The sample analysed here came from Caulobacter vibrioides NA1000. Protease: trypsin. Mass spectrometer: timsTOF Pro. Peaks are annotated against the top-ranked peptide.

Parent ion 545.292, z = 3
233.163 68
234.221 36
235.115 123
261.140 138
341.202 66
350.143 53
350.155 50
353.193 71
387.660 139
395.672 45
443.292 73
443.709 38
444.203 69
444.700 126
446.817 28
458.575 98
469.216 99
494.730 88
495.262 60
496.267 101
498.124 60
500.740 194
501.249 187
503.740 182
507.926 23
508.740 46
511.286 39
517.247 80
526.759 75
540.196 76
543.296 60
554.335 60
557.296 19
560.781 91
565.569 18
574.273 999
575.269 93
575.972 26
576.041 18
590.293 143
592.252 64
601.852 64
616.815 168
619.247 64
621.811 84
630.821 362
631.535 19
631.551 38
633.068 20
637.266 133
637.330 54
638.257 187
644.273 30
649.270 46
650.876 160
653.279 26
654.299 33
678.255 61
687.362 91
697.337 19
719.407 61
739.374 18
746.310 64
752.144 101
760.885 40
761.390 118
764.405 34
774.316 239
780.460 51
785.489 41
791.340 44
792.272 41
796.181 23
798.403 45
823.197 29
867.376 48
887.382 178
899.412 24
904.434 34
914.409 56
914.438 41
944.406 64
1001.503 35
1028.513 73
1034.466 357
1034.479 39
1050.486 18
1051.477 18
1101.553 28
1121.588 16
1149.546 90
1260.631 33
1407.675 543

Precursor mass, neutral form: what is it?
M = (m/z − 1.00728) × 3 = 1632.854 Da.

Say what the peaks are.
261.140 y2+
511.286 y4+
798.403 y7+
1050.486 y9+
574.273 y10++
1407.675 y12+
760.885 y13++
1260.631 b11+
630.821 b11++
687.362 b12++
621.811 b11-H2O++
350.143 int(PHD)

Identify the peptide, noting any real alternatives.
* LLFLPHDTADHIIE 0.95

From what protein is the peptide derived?
Bifunctional protein PutA (putA, A0A0H3C5Q1), residues 828 to 841.

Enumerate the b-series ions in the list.
b11 and b12.